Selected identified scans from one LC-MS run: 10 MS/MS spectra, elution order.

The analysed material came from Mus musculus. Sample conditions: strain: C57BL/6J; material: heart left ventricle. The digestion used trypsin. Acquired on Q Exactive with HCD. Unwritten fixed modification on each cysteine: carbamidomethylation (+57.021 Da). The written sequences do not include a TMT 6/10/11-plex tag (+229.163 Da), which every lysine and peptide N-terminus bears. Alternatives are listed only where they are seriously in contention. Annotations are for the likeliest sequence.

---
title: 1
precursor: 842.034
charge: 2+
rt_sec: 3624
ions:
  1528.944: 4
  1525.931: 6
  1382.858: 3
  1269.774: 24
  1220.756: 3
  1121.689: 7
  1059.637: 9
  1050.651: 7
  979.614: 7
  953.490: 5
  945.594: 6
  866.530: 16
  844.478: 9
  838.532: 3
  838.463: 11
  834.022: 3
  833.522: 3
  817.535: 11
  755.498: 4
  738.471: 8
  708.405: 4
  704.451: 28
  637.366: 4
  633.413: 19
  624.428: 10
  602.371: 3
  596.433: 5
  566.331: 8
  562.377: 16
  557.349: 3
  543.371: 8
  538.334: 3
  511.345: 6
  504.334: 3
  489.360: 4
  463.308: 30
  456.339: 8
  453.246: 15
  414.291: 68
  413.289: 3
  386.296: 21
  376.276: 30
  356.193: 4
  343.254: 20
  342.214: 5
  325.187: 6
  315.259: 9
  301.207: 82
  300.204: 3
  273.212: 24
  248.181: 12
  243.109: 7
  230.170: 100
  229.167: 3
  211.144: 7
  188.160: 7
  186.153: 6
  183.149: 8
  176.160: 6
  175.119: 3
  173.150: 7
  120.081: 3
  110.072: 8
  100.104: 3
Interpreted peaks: y1+ +K (376.276); y2+ +S (463.308); y3+ +V (562.377); y4+ +A (633.413); y5+ +A (704.451); y6+ +I (817.535); y7+ +Q (945.594); y8+ +N (1059.637); y10+ +PI (1269.774); y11+ +L (1382.858); b1+ +A (301.207); b2+ +L (414.291); b3+ +P (511.345); b4+ +I (624.428); b5+ +N (738.471); b6+ +Q (866.530); b7+ +I (979.614); b8+ +A (1050.651); b9+ +A (1121.689); b10+ +V (1220.756); a1+ (273.212); a2+ (386.296); a4+ (596.433); a6+ (838.532); prec-NH3++ (833.522); int LP-CO (183.149); int LP (211.144); int NQ (243.109); int PIN (325.187); int INQ (356.193); int PINQ (453.246); int PINQI (566.331); int PINQIA (637.366); tag ion (230.170); prec-NH3++ M+1 (834.022)
Candidates, best first: {"ALPINQIAAVSK": 0.99}
Theoretical neutral mass: 1682.0496 Da
Share of listed intensity explained: 78%

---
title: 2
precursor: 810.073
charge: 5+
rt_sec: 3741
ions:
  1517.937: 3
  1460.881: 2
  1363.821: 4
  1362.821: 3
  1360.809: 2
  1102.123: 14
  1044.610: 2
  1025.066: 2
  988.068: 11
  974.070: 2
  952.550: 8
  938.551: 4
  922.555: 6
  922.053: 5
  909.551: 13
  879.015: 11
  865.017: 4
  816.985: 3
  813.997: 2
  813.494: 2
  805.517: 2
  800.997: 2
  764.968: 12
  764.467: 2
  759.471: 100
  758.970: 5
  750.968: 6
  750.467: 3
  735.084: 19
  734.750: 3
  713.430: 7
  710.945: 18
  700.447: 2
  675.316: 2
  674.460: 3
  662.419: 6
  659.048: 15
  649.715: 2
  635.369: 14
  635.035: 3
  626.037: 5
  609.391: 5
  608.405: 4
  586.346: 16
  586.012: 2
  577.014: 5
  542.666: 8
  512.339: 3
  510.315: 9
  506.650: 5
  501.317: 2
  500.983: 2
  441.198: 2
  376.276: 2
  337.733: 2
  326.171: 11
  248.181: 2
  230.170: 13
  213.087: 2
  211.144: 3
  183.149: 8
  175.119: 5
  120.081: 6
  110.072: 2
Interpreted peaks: y1+ +R (175.119); y6+ (713.430); y8+ +PV (909.551); y10++ +GK (662.419); y11++ +P (710.945); y12+ +P (1517.937); y12++ (759.471); y12+++ (506.650); y13++ +D (816.985); y15++ +PI (922.053); b2+ +SK (674.460); b2++ (337.733); b5++ +PSK (608.405); b7++ +PS (700.447); b8++ +E (764.968); b8+++ (510.315); b9++ +P (813.494); b9+++ (542.666); b10++ +M (879.015); b10+++ (586.346); b11++ +F (952.550); b11+++ (635.369); b12++ +A (988.068); b12+++ (659.048); b13++ +L (1044.610); b14++ +D (1102.123); b14+++ (735.084); y12-H2O++ (750.467); y14-NH3++ (865.017); int PI-CO (183.149); int PI (211.144); int DP (213.087); int LDP (326.171); int DPID (441.198); int PGK (512.339); int PPGK (609.391); int PMFALD (675.316); int PPGKPV (805.517); imm. F (120.081); tag ion (230.170); y12-H2O++ M+1 (750.968); b9++ M+1 (813.997); y15++ M+1 (922.555)
Candidates, best first: {"SKPSKPSEPMFALDPIDPPGKPVPLNITR via the M+1 peak": 0.99}
Theoretical neutral mass: 4044.3257 Da
Share of listed intensity explained: 87%

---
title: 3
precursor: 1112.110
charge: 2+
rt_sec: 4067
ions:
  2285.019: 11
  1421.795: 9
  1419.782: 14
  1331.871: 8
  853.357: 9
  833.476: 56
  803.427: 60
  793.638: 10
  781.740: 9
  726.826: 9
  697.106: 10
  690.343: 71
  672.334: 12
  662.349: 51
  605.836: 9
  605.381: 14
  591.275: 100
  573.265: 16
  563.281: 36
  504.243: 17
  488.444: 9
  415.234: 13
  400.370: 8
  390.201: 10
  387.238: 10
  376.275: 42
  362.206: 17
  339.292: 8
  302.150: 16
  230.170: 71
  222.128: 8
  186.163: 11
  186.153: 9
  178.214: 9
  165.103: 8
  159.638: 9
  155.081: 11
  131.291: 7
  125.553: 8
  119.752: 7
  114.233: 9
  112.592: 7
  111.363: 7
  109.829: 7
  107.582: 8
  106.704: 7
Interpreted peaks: y1+ +K (376.275); y3+ +TQ (605.381); y5+ +PM (833.476); y11+ (1419.782); b1+ +C (390.201); b2+ +N (504.243); b3+ +S (591.275); b4+ +V (690.343); b5+ +L (803.427); b3-H2O+ (573.265); b4-H2O+ (672.334); a1+ (362.206); a3+ (563.281); a4+ (662.349); int PG (155.081); int PGF (302.150); int LPGF (415.234); tag ion (230.170)
Candidates, best first: {"CNSVLPGFIATPMTQK via the M+1 peak": 0.99}
Theoretical neutral mass: 2221.2005 Da
Share of listed intensity explained: 72%

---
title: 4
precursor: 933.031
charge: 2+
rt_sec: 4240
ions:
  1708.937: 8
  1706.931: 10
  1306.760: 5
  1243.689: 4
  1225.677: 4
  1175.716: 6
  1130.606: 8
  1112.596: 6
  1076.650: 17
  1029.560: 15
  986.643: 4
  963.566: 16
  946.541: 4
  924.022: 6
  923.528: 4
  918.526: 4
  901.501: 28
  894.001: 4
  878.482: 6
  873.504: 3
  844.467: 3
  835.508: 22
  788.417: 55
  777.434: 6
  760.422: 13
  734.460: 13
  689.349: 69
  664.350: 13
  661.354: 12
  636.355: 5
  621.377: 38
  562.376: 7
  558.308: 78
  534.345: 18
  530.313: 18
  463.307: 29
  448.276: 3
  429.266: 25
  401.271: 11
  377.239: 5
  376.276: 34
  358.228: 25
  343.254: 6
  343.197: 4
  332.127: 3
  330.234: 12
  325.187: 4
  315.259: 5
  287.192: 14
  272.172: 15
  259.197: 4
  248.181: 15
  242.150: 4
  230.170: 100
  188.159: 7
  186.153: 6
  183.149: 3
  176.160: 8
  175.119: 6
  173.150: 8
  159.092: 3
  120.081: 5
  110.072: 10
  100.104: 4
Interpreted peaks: y1+ +K (376.276); y2+ +S (463.307); y3+ +A (534.345); y4+ +S (621.377); y5+ +I (734.460); y6+ +T (835.508); y7+ +Q (963.566); y8+ +L (1076.650); y9+ +V (1175.716); y10+ +M (1306.760); b1+ +G (287.192); b2+ +A (358.228); b3+ +A (429.266); b4+ +E (558.308); b5+ +M (689.349); b6+ +V (788.417); b7+ +L (901.501); b8+ +Q (1029.560); b9+ +T (1130.606); b10+ +I (1243.689); y7-NH3+ (946.541); y8-NH3++ (530.313); b9-H2O+ (1112.596); b10-H2O+ (1225.677); a1+ (259.197); a2+ (330.234); a3+ (401.271); a5+ (661.354); a6+ (760.422); a7+ (873.504); prec-H2O++ (923.528); prec-NH3++ (924.022); int LQ (242.150); int LQT-H2O (325.187); int AEM (332.127); int LQT (343.197); tag ion (230.170)
Candidates, best first: {"GAAEMVLQTISASK via the M+1 peak": 0.99}
Theoretical neutral mass: 1863.0541 Da
Share of listed intensity explained: 80%

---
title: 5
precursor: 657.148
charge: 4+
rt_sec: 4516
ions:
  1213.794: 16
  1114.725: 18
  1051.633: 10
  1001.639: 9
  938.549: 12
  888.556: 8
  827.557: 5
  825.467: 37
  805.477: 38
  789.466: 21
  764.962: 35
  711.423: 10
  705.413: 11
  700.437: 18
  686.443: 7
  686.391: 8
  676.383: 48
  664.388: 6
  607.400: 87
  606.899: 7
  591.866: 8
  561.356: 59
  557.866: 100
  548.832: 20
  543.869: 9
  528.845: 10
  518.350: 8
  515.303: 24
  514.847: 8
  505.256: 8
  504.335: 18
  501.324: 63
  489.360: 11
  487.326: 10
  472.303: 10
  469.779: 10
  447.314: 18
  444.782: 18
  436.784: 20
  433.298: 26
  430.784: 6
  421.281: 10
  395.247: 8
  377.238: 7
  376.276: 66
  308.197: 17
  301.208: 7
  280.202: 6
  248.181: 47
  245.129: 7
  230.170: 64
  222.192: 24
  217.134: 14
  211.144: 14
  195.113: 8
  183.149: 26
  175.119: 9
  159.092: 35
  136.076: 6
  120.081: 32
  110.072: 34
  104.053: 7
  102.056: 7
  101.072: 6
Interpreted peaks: y1+ +K (376.276); y2+ +A (447.314); y3+ +G (504.335); y4+ +G (561.356); y5+ +D (676.383); y6+ +I (789.466); y9++ +PPI (548.832); b3++ +KDS (395.247); b4+ +V (888.556); b4++ (444.782); b5+ +L (1001.639); b5++ (501.324); b6+ +L (1114.725); b6++ (557.866); b7+ +V (1213.794); b7++ (607.400); b8++ +W (700.437); b9++ +E (764.962); int PI-CO (183.149); int PP (195.113); int PI (211.144); int PPI (308.197); int PPII (421.281); imm. E (102.056); imm. W (159.092); tag ion (230.170)
Candidates, best first: {"KDSVLLVWEPPIIDGGAK via the M+1 peak": 0.99}
Theoretical neutral mass: 2623.5558 Da
Share of listed intensity explained: 61%

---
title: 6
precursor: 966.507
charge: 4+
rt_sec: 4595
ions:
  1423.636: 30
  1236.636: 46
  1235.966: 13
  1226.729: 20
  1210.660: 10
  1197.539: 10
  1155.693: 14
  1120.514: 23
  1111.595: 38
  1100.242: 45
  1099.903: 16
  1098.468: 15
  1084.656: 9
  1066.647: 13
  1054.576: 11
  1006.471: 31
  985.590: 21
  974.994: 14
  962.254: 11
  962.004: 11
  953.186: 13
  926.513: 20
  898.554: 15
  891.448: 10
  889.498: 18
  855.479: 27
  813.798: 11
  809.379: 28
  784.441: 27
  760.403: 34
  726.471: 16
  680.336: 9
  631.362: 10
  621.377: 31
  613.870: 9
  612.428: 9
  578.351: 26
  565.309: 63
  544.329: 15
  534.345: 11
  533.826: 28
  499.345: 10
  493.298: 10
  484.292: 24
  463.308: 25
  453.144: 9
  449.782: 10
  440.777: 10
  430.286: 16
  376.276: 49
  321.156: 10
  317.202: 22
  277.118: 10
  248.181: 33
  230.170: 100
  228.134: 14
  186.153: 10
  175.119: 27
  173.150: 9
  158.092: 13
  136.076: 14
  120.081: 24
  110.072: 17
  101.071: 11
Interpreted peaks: y1+ +R (175.119); y4+ +VQY (565.309); y5+ +D (680.336); y6+ +E (809.379); y9+ +SSD (1098.468); y10+ +V (1197.539); y12+ +PE (1423.636); y15++ +PAK (974.994); b1+ +S (317.202); b2+ +L (430.286); b3+ +N (544.329); b4+ +S (631.362); b5+ +E (760.403); b6+ +M (891.448); b7+ +D (1006.471); b8+ +N (1120.514); b18+++ (813.798); b26+++ (1099.903); y1-NH3+ (158.092); y2-NH3+ (321.156); prec-NH3++++ (962.004); imm. Q (101.071); imm. Y (136.076); tag ion (230.170); prec-NH3++++ M+1 (962.254); b26+++ M+1 (1100.242)
Candidates, best first: {"SLNSEMDNILANLRLPAKPEVSSDEDVQYR via the M+1 peak": 0.85, "SLNSEMDNILAN(deam)LRLPAKPEVSSDEDVQYR": 0.15}
The 1 Da shift has two readings: isotope or deamidation.
Theoretical neutral mass: 3860.9984 Da
Share of listed intensity explained: 46%

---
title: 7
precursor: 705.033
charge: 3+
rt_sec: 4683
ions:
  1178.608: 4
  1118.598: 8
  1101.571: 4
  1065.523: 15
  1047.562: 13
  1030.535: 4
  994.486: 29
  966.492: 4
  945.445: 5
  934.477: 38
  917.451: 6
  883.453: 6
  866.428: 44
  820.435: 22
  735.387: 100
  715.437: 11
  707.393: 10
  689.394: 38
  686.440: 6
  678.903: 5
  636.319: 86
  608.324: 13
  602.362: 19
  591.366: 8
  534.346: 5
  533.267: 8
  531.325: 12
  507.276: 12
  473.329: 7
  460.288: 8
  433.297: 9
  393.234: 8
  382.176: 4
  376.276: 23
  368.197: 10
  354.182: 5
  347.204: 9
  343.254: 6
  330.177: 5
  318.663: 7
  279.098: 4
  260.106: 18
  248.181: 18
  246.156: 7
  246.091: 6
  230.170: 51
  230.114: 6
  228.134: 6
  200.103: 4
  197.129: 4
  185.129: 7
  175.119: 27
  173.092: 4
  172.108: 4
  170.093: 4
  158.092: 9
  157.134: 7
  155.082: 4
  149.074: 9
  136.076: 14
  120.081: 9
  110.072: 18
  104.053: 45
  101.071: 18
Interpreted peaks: y1+ +R (175.119); y2+ +A (246.156); y3+ +T (347.204); y4+ +L (460.288); y5+ +A (531.325); y6+ +A (602.362); y7+ +S (689.394); y8+ +M (820.435); y9+ +N (934.477); y10+ +L (1047.562); y11+ +A (1118.598); b1+ +Y (393.234); b2+ +N (507.276); b3+ +E (636.319); b4+ +V (735.387); b5+ +M (866.428); b6+ +Q (994.486); b7+ +A (1065.523); b8+ +L (1178.608); y1-NH3+ (158.092); y3-NH3+ (330.177); y9-NH3+ (917.451); y10-NH3+ (1030.535); y11-NH3+ (1101.571); a3+ (608.324); a4+ (707.393); a6+ (966.492); int TA-H2O (155.082); int AL-CO (157.134); int QA-CO (172.108); int TA (173.092); int AL (185.129); int QA (200.103); int LN (228.134); int SAA (230.114); int NM (246.091); int MQ (260.106); imm. Q (101.071); imm. M (104.053); imm. Y (136.076); tag ion (230.170)
Candidates, best first: {"YNEVMQALNMSAALTAR via the M+1 peak": 0.99}
Theoretical neutral mass: 2111.0706 Da
Share of listed intensity explained: 79%

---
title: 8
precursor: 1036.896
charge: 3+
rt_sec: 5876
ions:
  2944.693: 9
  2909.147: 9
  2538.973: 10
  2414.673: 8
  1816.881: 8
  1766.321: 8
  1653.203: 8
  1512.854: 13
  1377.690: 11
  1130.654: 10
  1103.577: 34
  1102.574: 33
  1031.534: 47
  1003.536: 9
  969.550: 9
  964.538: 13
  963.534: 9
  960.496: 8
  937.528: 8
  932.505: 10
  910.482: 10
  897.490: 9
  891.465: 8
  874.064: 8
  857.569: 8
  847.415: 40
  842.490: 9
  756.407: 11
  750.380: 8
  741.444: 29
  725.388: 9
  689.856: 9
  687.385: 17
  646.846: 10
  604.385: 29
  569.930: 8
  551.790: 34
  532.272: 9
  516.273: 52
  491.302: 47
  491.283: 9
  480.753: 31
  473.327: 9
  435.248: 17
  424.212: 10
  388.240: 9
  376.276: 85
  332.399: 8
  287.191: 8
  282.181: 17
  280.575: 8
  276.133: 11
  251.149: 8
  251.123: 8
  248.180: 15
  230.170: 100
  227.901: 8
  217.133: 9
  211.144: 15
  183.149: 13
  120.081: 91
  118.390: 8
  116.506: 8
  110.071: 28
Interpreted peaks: y1+ +K (376.276); y2+ +D (491.302); y3+ +L (604.385); y4+ +H (741.444); y5+ +T (842.490); y11+ (1512.854); b2+ +SA (388.240); b5+ +LGE (687.385); b6+ +C (847.415); b7+ +L (960.496); b8+ +A (1031.534); b9+ +A (1102.574); b12+ +FAG (1377.690); a3+ (473.327); a7+ (932.505); a8+ (1003.536); int PI-CO (183.149); int PI (211.144); int HL (251.149); int FAG (276.133); int PIA (282.181); imm. H (110.071); imm. F (120.081); tag ion (230.170); b9+ M+1 (1103.577)
Candidates, best first: {"SALGECLAAFAGAFPIAFLETHLDK via the M+1 peak": 0.99}
Theoretical neutral mass: 3106.6567 Da
Share of listed intensity explained: 62%

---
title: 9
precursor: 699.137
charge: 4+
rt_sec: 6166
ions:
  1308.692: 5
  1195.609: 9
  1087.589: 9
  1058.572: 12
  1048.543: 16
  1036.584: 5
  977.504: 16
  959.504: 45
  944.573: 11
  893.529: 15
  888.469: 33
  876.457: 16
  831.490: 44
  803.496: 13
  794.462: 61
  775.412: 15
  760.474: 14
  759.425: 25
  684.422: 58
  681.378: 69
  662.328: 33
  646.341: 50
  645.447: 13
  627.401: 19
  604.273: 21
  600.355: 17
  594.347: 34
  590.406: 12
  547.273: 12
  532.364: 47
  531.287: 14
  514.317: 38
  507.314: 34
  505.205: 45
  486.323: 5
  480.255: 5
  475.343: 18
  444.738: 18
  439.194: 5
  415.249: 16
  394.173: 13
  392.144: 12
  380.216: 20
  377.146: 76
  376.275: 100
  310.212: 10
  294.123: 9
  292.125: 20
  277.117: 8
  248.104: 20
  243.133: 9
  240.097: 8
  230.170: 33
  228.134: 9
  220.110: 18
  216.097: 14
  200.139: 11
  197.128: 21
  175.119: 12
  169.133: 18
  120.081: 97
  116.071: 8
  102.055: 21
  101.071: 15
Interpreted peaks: y1+ +R (175.119); y4+ +ENI (531.287); y5+ +M (662.328); y6+ +I (775.412); y7+ +T (876.457); y8+ +T (977.504); y9+ +A (1048.543); y10+ +F (1195.609); y11+ +L (1308.692); b2+ +GQ (415.249); b3+ +V (514.317); b4+ +I (627.401); b5+ +G (684.422); b6+ +F (831.490); b7+ +I (944.573); y8-H2O+ (959.504); y8-H2O++ (480.255); y11-NH3++ (646.341); a3+ (486.323); a6+ (803.496); int PVL (310.212); imm. Q (101.071); imm. E (102.055); imm. F (120.081); tag ion (230.170)
Candidates, best first: {"GQVIGFISQEPVLFATTIMENIR via the M+1 peak": 0.98}
Theoretical neutral mass: 2791.5145 Da
Share of listed intensity explained: 40%

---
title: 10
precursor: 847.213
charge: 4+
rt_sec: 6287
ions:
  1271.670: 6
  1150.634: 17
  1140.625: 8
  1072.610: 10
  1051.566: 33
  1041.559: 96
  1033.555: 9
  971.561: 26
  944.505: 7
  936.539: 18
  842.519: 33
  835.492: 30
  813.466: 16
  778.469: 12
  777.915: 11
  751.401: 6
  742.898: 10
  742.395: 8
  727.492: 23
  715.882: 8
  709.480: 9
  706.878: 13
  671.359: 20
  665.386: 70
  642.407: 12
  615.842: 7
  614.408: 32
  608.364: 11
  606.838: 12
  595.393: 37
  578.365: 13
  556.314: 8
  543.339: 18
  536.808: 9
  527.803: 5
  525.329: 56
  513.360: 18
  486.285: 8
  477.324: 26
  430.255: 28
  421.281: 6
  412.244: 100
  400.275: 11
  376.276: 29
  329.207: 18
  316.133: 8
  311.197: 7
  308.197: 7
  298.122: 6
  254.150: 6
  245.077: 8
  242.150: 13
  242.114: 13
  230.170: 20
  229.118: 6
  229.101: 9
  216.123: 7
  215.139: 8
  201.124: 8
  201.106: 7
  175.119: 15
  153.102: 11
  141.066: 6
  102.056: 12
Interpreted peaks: y1+ +R (175.119); y5+ (595.393); y7+ +SM (813.466); y8+ +M (944.505); y9+ +P (1041.559); y10+ +V (1140.625); y11+ +M (1271.670); b2+ +AV (400.275); b3+ +L (513.360); b4+ +T (614.408); b5+ +I (727.492); b6+ +D (842.519); b7+ +E (971.561); b8+ +T (1072.610); y5-NH3+ (578.365); b5-H2O+ (709.480); int AAV (242.150); int PMS-H2O (298.122); int PPI (308.197); int PMS (316.133); int PPIL (421.281); imm. E (102.056); tag ion (230.170)
Candidates, best first: {"AVLTIDETGTEAAAVTVLQMVPMSMPPILR via the M+2 peak": 0.90}
Theoretical neutral mass: 3382.8117 Da
Share of listed intensity explained: 38%